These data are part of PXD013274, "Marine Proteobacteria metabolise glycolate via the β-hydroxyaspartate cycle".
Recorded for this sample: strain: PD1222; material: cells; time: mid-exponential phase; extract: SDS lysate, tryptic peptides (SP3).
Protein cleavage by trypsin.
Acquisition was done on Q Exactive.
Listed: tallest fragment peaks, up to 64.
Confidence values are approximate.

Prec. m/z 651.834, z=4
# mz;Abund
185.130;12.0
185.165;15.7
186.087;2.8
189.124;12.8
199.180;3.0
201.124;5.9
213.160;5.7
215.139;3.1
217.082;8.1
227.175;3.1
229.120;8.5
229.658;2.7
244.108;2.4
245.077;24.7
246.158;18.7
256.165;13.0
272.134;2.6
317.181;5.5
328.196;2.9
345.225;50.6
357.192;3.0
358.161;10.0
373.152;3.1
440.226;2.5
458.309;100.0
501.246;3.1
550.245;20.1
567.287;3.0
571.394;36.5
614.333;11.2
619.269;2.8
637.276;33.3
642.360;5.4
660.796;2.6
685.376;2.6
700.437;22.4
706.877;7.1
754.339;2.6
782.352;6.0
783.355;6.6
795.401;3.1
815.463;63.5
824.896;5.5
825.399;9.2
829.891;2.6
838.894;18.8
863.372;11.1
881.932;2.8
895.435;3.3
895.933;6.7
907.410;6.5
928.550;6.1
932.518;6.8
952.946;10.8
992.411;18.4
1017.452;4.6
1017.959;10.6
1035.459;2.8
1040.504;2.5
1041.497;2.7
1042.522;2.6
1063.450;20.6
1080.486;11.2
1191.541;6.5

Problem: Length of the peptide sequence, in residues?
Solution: Number of residues: 22.

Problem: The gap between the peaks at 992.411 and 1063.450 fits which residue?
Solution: The gap equals 71.039 and corresponds to alanine (A), which has a residue mass of 71.037.

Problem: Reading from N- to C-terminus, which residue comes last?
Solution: Arginine, R.

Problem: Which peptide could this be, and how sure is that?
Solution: DRFMSPEEAKEWGLIDEILVAR (0.99)

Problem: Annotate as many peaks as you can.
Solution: 185.165 (int(LV-CO)); 199.180 (int(LI-CO)); 201.124 (int(ID-CO)); 213.160 (int(LV)); 217.082 (int(DE-CO)); 227.175 (int(LI)); 229.120 (int(ID)); 229.658 (y4++); 244.108 (int(WG)); 245.077 (int(DE)); 246.158 (y2); 272.134 (b2); 328.196 (y3-NH3); 345.225 (y3); 357.192 (int(WGL)); 358.161 (int(IDE)); 373.152 (int(EWG)); 458.309 (y4); 501.246 (int(KEWG)); 550.245 (b4); 571.394 (y5); 619.269 (b5-H2O); 637.276 (b5); 660.796 (b11++); 700.437 (y6); 782.352 (b13++); 815.463 (y7); 829.891 (b14-H2O++); 838.894 (b14++); 863.372 (b7); 895.435 (b15++); 895.933 (b15++ 13C); 928.550 (y8); 952.946 (b16++); 992.411 (b8); 1035.459 (a9); 1063.450 (b9); 1191.541 (b10)

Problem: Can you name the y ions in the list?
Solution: y2, y3, y4, y5, y6, y7 and y8.